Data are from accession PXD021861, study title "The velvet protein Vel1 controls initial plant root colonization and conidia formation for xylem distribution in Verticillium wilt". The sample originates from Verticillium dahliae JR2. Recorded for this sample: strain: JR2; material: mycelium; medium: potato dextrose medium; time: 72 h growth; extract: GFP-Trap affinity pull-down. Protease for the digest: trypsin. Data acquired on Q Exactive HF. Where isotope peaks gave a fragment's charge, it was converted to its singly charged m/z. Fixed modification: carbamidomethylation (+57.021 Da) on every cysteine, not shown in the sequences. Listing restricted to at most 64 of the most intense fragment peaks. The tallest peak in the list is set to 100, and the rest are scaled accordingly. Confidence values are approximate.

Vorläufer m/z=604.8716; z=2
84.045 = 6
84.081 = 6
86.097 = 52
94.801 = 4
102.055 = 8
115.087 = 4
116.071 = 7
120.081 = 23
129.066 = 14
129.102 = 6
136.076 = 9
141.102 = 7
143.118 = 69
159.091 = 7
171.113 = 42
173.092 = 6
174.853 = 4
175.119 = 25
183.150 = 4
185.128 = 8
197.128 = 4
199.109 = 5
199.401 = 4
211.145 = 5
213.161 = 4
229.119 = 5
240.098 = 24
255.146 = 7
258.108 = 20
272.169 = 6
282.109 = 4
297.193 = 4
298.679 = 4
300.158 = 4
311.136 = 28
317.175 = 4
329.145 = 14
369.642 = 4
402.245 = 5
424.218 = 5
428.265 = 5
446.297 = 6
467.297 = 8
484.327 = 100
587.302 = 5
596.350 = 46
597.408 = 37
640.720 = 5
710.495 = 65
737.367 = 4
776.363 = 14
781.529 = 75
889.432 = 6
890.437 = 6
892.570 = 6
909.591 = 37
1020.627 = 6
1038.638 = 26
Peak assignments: {"y1+ +R": 175.119, "y4+ +PLV": 484.327, "y5+ +L": 597.408, "y6+ +L": 710.495, "y7+ +A": 781.529, "y8+ +Q": 909.591, "y9+ +E": 1038.638, "b2+ +AV": 171.113, "b3+ +E": 300.158, "y4-NH3+": 467.297, "y8-NH3+": 892.570, "y9-H2O+": 1020.627, "a2+": 143.118, "parent-NH3++": 596.350, "internal LP-CO": 183.150, "internal AL": 185.128, "internal LP": 211.145, "internal LV": 213.161, "internal VE": 229.119, "internal EQ-H2O": 240.098, "internal EQ": 258.108, "internal EQA-H2O": 311.136, "internal EQA": 329.145, "imm. E-H2O": 84.045, "imm. L/I": 86.097, "imm. E": 102.055}
Peptide matches:
1) AVEQALLPLVR: 0.99
Chemical formula: C55H97N15O15
Share of listed intensity explained: 78%
Cleavages seen: 7 of 10